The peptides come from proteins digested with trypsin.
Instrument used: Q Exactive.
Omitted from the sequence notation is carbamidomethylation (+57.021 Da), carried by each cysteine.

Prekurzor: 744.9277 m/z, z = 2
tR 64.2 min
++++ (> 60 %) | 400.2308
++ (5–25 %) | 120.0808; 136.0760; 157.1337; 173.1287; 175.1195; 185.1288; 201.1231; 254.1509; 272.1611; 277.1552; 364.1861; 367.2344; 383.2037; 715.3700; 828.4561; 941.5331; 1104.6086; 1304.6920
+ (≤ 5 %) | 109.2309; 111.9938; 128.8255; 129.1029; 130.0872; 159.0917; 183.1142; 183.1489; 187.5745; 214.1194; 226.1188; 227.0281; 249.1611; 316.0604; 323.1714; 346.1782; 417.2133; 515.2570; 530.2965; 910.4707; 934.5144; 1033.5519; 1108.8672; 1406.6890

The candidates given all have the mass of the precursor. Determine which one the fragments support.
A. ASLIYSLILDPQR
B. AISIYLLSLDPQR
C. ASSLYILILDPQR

Option B. b and y ions matched in the spectrum: 6 for A, 9 for B and 3 for C.

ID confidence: almost certain, 99%
Fragment annotation: y3 400.2308 | a2 157.1337 | b3-H2O 254.1509 | y9 1104.6086 | b2 185.1288 | y6 715.3700 | immonium Y 136.0760 | y7 828.4561 | y8 941.5331 | b3 272.1611 | y1 175.1195 | internal SIY 364.1861 | b4-H2O 367.2344 | internal IS-CO 173.1287 | internal IS 201.1231 | internal IY 277.1552 | y3-NH3 383.2037 | internal IY-CO 249.1611 | internal PQ 226.1188 | b5-H2O 530.2965 | internal IS-H2O 183.1142 | y4 515.2570 | internal SIY-H2O 346.1782